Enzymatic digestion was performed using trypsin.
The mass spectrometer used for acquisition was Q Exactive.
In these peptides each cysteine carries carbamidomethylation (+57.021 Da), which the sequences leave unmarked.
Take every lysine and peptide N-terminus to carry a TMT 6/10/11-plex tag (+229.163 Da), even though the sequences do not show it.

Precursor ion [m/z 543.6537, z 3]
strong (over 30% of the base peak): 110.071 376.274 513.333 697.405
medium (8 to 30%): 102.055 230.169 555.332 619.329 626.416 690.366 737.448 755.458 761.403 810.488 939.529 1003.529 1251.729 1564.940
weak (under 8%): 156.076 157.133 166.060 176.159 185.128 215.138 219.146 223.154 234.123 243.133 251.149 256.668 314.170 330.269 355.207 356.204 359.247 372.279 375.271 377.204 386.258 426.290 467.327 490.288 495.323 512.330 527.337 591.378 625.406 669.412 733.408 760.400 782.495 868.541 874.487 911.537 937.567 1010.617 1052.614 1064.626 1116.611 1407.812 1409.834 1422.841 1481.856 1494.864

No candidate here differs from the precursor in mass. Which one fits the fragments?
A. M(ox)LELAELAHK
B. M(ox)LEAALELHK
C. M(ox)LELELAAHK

Option B.

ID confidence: 99%
Annotation: 376.274 (y1); 513.333 (y2); 626.416 (y3); 755.458 (y4); 868.541 (y5); 1010.617 (y7); 377.204 (b1); 490.288 (b2); 619.329 (b3); 690.366 (b4); 761.403 (b5); 874.487 (b6); 1003.529 (b7); 1116.611 (b8); 359.247 (y1-NH3); 495.323 (y2-H2O); 737.448 (y4-H2O); 426.290 (b2-CH4SO); 555.332 (b3-CH4SO); 697.405 (b5-CH4SO); 810.488 (b6-CH4SO); 939.529 (b7-CH4SO); 1052.614 (b8-CH4SO); 733.408 (a5); 157.133 (int(AL-CO)); 185.128 (int(AL)); 215.138 (int(LE-CO)); 223.154 (int(LH-CO)); 243.133 (int(LE)); 251.149 (int(LH)); 314.170 (int(LEA)); 102.055 (imm E); 110.071 (imm H); 230.169 (intact tag)